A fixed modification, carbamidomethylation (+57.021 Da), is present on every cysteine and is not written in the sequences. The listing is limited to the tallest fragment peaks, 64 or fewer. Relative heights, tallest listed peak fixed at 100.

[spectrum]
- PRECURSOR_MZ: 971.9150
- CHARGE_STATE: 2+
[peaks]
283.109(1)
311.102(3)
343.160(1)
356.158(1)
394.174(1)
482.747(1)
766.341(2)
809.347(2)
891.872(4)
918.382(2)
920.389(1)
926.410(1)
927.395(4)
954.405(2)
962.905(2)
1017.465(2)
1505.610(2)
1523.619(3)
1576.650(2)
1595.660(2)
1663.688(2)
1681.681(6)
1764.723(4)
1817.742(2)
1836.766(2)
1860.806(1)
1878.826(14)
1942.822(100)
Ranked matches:
#1 M(+15.99)YFLTAHHCGMGTASTAA, probability 0.85
Formula: C82H123N23O26S3 | Calculated mass: 1941.8172 Da | Precursor mass error: -0.9 ppm | Precursor neutral mass: 1941.815 Da | Cleavage: one end was not made by the enzyme | Stretches of unproven order: M1-Y2, F3-H8, G10-T13, A14-S15
Fragment annotation: 283.109 [a(2)], 311.102 [b(2)], 394.174 [b(3)-CH4SO], 766.341 [y(9)], 891.872 [b(16)²⁺], 918.382 [b(17)-H2O²⁺], 927.395 [b(17)²⁺], 962.905 [prec-H2O²⁺], 1017.465 [b(8)], 1505.610 [b(13)-H2O], 1523.619 [b(13)], 1576.650 [b(14)-H2O], 1663.688 [b(15)-H2O], 1681.681 [b(15)], 1764.723 [b(16)-H2O], 1942.822 [prec]

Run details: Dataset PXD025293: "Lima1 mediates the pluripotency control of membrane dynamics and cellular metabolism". organism=Mus musculus. Recorded for this sample: treatment: proximity-dependent biotinylation of Lima1 interactors; extract: anti-biotin antibody enrichment of biotinylated peptides. Protease: trypsin. Instrument used: timsTOF Pro. These are deconvoluted peaks, so an ion of higher charge, the precursor included, can appear at its 1+ m/z.